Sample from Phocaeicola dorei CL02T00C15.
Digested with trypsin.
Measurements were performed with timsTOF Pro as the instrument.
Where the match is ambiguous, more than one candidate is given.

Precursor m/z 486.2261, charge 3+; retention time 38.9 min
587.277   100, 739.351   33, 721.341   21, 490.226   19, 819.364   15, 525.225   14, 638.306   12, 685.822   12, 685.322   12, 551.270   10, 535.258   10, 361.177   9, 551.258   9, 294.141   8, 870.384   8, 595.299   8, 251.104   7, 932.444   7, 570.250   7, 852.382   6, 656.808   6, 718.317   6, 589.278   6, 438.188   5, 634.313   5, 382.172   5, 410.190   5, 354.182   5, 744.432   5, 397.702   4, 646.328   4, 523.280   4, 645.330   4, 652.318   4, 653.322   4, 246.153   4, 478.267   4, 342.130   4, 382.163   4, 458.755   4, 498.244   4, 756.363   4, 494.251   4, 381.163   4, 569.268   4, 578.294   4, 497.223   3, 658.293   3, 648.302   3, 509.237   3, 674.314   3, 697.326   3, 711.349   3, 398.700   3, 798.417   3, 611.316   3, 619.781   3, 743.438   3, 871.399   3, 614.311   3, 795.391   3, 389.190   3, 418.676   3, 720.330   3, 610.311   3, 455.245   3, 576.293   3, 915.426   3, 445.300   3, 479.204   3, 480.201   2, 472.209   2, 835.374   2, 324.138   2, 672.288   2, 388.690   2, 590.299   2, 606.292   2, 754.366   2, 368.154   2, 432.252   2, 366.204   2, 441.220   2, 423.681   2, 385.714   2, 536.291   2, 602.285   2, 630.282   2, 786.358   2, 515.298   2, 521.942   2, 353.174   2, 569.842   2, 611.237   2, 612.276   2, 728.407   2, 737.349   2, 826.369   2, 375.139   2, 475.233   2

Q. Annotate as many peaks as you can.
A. 246.153 y2+; 361.177 y3+; 490.226 y4+; 587.277 y5+; 294.141 y5++; 718.317 y6+; 819.364 y7+; 410.190 y7++; 932.444 y8+; 535.258 y9++; 656.808 y11++; 685.322 y12++; 525.225 b5+; 638.306 b6+; 739.351 b7+; 870.384 b8+; 472.209 y4-H2O+; 569.268 y5-H2O+; 570.250 y5-NH3+; 915.426 y8-NH3+; 619.781 y10-NH3++; 648.302 y11-NH3++; 721.341 b7-H2O+; 852.382 b8-H2O+; 497.223 a5+; 610.311 a6+; 342.130 internal-PED; 381.163 internal-GWH; 438.188 internal-GGWH; 494.251 internal-GWHL; 685.822 y12++ iso1

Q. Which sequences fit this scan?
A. SGGWHLTMPEDAR, probability 0.99

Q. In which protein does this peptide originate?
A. RagB/SusD family nutrient uptake outer membrane protein (FSA04_01035, A0A5C6K006), residues 458 to 470 (shared; other genes: 3).